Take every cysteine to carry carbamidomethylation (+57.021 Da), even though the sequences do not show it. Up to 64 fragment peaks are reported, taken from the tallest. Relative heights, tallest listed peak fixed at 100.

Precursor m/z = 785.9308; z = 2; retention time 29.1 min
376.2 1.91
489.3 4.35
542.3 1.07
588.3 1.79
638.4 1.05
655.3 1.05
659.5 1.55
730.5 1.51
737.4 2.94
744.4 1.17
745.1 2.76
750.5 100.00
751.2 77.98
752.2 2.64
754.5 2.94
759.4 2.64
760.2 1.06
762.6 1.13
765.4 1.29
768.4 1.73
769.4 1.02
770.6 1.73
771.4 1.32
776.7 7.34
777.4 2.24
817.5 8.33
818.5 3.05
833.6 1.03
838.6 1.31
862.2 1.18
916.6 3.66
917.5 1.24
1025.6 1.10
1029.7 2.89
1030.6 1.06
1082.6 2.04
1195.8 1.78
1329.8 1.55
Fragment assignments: y3 = 376.2, y4 = 489.3, b7-NH3 = 737.4, b7 = 754.5, y8 = 817.5, y8 M+1 = 818.5, y9 = 916.6, y9 M+1 = 917.5, y10 = 1029.7, y10 M+1 = 1030.6, b11 = 1082.6
Sequence: IQDNALVSAAVLSNR
Estimated confidence: 0.90
Chemical formula: C66H115N21O23
Matched intensity: 13%
Backbone bonds with an ion: 5 of 14
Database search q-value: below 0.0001
Taxon: Eubacterium limosum

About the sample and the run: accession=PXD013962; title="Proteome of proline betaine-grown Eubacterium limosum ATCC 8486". The sample material stems from Eubacterium limosum. Recorded for this sample: strain: ATCC 8486; material: cells; medium: defined medium with 50 mM proline betaine; treatment: growth substrate proline betaine. Cleavage enzyme: trypsin. Measured on Orbitrap Fusion. Low-resolution MS/MS; allow 0.5 m/z on fragment masses.